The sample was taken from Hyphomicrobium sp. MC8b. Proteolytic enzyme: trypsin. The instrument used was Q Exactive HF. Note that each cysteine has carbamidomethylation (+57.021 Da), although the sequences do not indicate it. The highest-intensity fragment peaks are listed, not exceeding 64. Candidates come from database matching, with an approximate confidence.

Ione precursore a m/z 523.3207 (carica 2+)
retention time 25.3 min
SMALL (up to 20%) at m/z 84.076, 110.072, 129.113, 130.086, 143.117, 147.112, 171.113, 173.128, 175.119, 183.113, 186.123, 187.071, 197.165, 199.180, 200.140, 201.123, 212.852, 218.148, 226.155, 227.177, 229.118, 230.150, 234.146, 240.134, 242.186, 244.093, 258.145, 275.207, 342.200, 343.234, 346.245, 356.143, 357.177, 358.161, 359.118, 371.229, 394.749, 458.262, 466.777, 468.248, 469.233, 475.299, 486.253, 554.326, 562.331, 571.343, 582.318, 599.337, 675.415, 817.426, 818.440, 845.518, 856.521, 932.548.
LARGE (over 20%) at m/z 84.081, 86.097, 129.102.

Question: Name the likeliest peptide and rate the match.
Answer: ISGLLSTAKR (confidence 99%)

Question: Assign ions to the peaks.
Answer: 84.08 immonium K-NH3; 86.10 immonium L/I; 129.11 immonium R; 143.12 GL-CO internal; 171.11 GL internal; 173.13 a2; 175.12 y1; 183.11 b2-H2O; 199.18 LL-CO internal; 200.14 AK internal; 201.12 b2; 227.18 LL internal; 230.15 a3; 240.13 b3-H2O; 258.15 b3; 343.23 a4; 371.23 b4; 394.75 y7++; 458.26 y9-NH3++; 466.78 y9++; 475.30 y4; 562.33 y5; 571.34 b6; 675.42 y6; 845.52 y8; 932.55 y9

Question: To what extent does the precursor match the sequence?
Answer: Compared with the calculated m/z (523.3218), the error amounts to -2.2 ppm.

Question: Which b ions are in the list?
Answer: b2, b3, b4 and b6.

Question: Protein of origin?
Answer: Acetyl-coenzyme A carboxylase carboxyl transferase subunit beta (accD, A0A1I7MV32, Hyphomicrobium facile), residues 12 to 21; the same sequence is also encoded elsewhere (other genes: 1).

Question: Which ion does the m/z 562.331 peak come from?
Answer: At m/z 562.331 the ion is y5, which denotes the last 5 residues (STAKR), charge 1+.